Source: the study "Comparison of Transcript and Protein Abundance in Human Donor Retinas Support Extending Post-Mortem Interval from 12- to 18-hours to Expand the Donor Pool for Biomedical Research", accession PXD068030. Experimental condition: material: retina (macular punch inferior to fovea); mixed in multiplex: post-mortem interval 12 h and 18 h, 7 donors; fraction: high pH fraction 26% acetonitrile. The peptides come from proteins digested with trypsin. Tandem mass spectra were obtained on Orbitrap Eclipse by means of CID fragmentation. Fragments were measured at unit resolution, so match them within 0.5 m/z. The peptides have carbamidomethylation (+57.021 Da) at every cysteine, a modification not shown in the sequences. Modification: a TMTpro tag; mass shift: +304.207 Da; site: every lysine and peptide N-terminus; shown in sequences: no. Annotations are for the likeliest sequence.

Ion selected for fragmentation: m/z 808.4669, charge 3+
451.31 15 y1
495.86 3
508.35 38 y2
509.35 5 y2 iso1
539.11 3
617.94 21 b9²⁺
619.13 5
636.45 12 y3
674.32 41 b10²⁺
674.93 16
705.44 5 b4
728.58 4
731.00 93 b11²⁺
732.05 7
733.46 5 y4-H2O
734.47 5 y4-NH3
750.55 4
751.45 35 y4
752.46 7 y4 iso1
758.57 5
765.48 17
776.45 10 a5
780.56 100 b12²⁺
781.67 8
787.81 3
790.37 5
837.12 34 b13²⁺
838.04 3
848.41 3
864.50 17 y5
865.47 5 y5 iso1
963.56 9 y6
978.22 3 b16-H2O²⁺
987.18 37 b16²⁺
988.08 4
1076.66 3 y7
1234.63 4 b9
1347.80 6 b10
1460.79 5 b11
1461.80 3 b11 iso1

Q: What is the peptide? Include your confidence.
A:
* LSTVVDADEIIVLDQGK 99%

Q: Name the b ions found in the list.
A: b4, b9, b10, b11, b12, b13 and b16.

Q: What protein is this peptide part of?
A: Iron-sulfur clusters transporter ABCB7, mitochondrial (ABCB7, O75027), residues 667 to 683.

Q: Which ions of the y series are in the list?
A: y1, y2, y3, y4, y5, y6 and y7.

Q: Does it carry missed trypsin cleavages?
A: Missed cleavages: none.